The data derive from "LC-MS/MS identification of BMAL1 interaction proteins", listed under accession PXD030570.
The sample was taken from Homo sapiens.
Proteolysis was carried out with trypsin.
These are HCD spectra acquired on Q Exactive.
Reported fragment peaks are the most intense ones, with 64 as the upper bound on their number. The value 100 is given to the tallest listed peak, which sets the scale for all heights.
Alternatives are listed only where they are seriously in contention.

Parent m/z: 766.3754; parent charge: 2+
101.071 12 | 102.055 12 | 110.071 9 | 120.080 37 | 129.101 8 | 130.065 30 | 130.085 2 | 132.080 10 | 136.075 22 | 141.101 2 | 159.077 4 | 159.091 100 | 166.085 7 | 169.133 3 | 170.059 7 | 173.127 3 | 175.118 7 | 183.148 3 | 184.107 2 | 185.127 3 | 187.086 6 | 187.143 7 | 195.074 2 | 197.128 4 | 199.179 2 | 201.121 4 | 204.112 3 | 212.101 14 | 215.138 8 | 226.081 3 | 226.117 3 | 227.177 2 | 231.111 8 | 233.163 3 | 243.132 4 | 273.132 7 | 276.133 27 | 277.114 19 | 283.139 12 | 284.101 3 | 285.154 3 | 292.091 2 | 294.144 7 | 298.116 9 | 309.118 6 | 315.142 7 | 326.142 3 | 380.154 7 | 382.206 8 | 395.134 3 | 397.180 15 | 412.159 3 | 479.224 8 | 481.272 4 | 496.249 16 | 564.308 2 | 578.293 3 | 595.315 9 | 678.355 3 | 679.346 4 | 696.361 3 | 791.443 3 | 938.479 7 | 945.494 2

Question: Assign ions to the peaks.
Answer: 166.09 (y1 +F); 294.14 (y2 +Q); 212.10 (b2 +NP); 326.14 (b3 +N); 397.18 (b4 +A); 496.25 (b5 +V); 595.32 (b6 +V); 696.36 (b7 +T); 938.48 (b9 +LE); 276.13 (y2-H2O); 277.11 (y2-NH3); 195.07 (b2-NH3); 309.12 (b3-NH3); 380.15 (b4-NH3); 479.22 (b5-NH3); 578.29 (b6-NH3); 678.36 (b7-H2O); 679.35 (b7-NH3); 791.44 (b8-H2O); 184.11 (a2); 173.13 (int(VT-CO)); 187.14 (int(TL-CO)); 197.13 (int(TL-H2O)); 201.12 (int(VT)); 215.14 (int(TL)); 243.13 (int(LE)); 283.14 (int(PNA)); 285.15 (int(NAV)); 315.14 (int(WQ)); 382.21 (int(PNAV)); 481.27 (int(PNAVV)); 101.07 (immonium Q); 102.06 (immonium E); 120.08 (immonium F); 159.09 (immonium W)

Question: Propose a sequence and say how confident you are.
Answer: NPNAVVTLENWQF
Confidence in the match: fairly high, 90%

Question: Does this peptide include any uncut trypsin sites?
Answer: It has none.

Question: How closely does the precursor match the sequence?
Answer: The error is -6.8 ppm, given a calculated m/z of 766.3806.

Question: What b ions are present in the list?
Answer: b2, b3, b4, b5, b6, b7 and b9.